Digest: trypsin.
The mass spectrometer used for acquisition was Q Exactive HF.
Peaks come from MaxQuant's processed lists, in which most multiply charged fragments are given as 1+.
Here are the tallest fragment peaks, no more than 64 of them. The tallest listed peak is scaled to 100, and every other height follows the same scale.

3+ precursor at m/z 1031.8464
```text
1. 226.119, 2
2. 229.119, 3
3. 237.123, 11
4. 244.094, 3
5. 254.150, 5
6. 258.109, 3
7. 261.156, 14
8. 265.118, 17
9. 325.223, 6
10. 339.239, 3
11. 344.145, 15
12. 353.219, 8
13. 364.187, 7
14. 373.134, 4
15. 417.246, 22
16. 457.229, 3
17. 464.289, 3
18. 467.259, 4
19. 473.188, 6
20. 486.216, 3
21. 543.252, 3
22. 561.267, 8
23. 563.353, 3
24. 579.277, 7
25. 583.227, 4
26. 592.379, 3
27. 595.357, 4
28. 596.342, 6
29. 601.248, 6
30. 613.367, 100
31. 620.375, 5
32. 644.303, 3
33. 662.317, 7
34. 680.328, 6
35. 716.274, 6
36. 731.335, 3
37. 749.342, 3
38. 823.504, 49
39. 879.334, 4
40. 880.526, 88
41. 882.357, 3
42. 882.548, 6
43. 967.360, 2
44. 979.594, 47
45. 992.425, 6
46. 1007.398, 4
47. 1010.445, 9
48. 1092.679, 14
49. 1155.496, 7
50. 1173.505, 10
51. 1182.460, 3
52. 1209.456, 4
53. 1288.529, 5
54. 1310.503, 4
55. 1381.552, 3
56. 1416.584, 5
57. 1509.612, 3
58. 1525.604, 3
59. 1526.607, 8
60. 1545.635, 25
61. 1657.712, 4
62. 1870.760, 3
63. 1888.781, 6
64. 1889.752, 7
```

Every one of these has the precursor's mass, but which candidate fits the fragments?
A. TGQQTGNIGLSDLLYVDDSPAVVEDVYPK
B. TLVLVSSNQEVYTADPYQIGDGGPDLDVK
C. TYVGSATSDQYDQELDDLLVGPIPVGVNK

The answer is C, TYVGSATSDQYDQELDDLLVGPIPVGVNK. Totals of matched b and y ions: 0 for A, 0 for B and 17 for C.

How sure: 99%
Ion assignments:
ion	m/z
internal LD	229.119
a2	237.123
internal DQ	244.094
internal VGP	254.150
internal QE	258.109
y2	261.156
b2	265.118
internal LDD	344.145
internal PVGV	353.219
b3	364.187
internal DQE	373.134
y4	417.246
internal LDDL	457.229
internal PIPVG	464.289
internal PVGVN	467.259
internal ELDD	473.188
b6-H2O	561.267
internal PIPVGV	563.353
b6	579.277
y6-NH3	596.342
y6	613.367
b7-H2O	662.317
b7	680.328
b8-H2O	749.342
y8	823.504
y9	880.526
y10	979.594
b10-H2O	992.425
b10	1010.445
y11	1092.679
b11-H2O	1155.496
b11	1173.505
b12	1288.529
b13	1416.584
b14	1545.635
b17-H2O	1870.760
b17	1888.781